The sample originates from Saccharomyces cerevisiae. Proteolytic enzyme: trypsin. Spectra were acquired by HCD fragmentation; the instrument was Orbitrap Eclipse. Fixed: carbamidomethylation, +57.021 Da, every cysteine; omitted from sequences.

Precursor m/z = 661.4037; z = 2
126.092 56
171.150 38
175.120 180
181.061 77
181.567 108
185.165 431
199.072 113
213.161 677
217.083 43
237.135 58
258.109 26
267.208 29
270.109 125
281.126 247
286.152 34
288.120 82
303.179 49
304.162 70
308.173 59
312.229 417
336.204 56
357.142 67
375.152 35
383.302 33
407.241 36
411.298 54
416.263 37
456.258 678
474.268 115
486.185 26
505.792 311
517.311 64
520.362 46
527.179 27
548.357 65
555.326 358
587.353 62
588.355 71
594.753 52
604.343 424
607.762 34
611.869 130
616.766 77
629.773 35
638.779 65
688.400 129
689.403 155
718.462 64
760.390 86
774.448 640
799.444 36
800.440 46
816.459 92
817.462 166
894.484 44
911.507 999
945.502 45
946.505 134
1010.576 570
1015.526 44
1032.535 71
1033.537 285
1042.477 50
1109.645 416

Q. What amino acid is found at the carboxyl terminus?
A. Arginine (R).

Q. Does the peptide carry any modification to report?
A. Yep: acetylation on K6.

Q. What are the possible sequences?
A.
#1 VIVVHK(ac)STIQR (confidence 0.99)

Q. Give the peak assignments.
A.
126.09	immonium K(ac)-NH3
175.12	y1
185.17	a2
213.16	b2
237.14	internal VH
286.15	y2-NH3
303.18	y2
308.17	internal HK(ac)
312.23	b3
336.20	internal VVH
383.30	a4
407.24	internal VHK(ac)
411.30	b4
416.26	y3
456.26	y7++
505.79	y8++
517.31	y4
520.36	a5
548.36	b5
555.33	y9++
604.34	y5
611.87	y10++
718.46	b6
774.45	y6
894.48	y7-NH3
911.51	y7
1010.58	y8
1109.65	y9

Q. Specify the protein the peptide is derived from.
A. Isocitrate dehydrogenase [NAD] subunit 2, mitochondrial (IDH2, P28241), residues 199 to 209.

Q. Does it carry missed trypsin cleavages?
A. It has none.

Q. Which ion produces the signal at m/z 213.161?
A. The peak at m/z 213.161 is assigned to b2, which represents the first 2 residues (VI), charge 1+.